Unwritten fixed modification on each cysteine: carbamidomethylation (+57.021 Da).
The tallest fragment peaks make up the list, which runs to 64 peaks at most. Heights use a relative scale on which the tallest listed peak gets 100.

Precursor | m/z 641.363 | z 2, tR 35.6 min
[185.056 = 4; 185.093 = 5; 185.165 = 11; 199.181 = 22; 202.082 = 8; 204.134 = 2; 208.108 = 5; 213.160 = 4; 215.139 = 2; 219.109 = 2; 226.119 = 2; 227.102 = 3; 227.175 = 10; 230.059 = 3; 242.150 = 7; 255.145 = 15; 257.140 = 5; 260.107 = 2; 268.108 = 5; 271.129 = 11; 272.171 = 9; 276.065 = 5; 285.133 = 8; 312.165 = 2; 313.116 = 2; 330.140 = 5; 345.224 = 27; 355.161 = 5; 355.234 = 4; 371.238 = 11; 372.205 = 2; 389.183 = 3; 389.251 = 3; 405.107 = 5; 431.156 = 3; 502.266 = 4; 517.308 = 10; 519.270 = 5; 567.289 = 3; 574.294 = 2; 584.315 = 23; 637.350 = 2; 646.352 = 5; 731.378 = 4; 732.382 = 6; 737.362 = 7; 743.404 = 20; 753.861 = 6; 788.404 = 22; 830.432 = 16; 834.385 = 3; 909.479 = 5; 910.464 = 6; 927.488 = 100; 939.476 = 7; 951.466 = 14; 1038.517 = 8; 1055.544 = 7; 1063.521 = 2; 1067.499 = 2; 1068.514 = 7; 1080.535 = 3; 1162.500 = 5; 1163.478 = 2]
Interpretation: ILQPSPEQTLR 99%
Modifications: none
Monoisotopic mass: 1280.7089 Da
Intensity explained: 49%
Bond coverage: 7 of 10
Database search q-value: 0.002
Taxon: Leishmania mexicana
Observed mass: 1280.711 Da
Residues the ladder does not order: T9-R11
Assigned peaks:
ion	m/z
int PS	185.093
a2+	199.181
int TL	215.139
int QP	226.119
int PE	227.102
b2+	227.175
int LQ	242.150
int PEQ	355.161
b3+	355.234
y3-H2O+	371.238
y6++	372.205
y3+	389.251
y4+	517.308
y9-H2O++	519.270
y5+	646.352
y6+	743.404
y7+	830.432
y8-H2O+	909.479
y8-NH3+	910.464
y8+	927.488
y9-NH3+	1038.517
y9+	1055.544

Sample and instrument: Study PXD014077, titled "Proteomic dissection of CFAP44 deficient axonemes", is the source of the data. In terms of species, the sample is from Leishmania mexicana MHOM/GT/2001/U1103. Recorded for this sample: strain: MHOM/GT/2001/U1103 Cas9 T7; material: flagellar skeletons (axonemes) of promastigotes; genotype: parental (Cas9 T7); extract: detergent- and salt-insoluble flagellar skeleton fraction. Protease: trypsin. Mass spectrometer: Q Exactive. Fragmentation method: HCD.